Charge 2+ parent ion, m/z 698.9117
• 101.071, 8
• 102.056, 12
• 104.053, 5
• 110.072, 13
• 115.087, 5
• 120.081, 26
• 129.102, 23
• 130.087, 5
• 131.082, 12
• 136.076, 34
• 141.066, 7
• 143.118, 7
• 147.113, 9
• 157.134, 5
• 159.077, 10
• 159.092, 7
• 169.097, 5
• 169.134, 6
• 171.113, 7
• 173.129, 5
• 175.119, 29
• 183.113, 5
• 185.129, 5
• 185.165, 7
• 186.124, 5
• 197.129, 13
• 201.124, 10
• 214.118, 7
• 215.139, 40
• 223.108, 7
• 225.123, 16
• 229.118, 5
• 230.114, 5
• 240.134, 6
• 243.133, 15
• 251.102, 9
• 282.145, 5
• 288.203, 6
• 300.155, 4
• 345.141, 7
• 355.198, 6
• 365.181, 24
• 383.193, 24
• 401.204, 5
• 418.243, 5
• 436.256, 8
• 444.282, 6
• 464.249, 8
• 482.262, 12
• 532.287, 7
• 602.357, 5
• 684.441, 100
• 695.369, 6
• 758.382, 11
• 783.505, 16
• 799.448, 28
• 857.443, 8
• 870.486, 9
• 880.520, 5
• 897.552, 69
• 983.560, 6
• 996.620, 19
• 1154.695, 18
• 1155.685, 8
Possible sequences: {"ELGTVNVPSLVIR": "99%"}
Mods: none
Elemental formula: C62H109N17O19
Theoretical neutral mass: 1395.8086 Da
Cleavages seen: 8 of 12
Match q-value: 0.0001
Species: Myxococcus xanthus
Observed mass: 1395.809 Da
Identified fragments: {"175.12": "y_1", "288.20": "y_2", "684.44": "y_6", "783.51": "y_7", "897.55": "y_8", "996.62": "y_9", "1154.70": "y_11", "243.13": "b_2", "300.16": "b_3", "401.20": "b_4", "880.52": "y_8-NH3", "225.12": "b_2-H2O", "282.15": "b_3-H2O", "383.19": "b_4-H2O", "482.26": "b_5-H2O", "695.37": "b_7-H2O", "102.06": "a_1", "215.14": "a_2", "131.08": "int. GT-CO", "141.07": "int. GT-H2O", "143.12": "int. LG-CO", "159.08": "int. GT", "169.13": "int. VP-CO", "171.11": "int. LG", "173.13": "int. TV-CO", "183.11": "int. TV-H2O", "186.12": "int. VN-CO", "197.13": "int. VP", "201.12": "int. TV", "214.12": "int. VN"}

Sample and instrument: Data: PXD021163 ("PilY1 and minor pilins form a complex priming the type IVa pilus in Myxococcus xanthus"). This sample is of Myxococcus xanthus DK 1622 origin. Sample conditions: strain: DK1622 derivative. The protease here was trypsin. These spectra were measured on Q Exactive.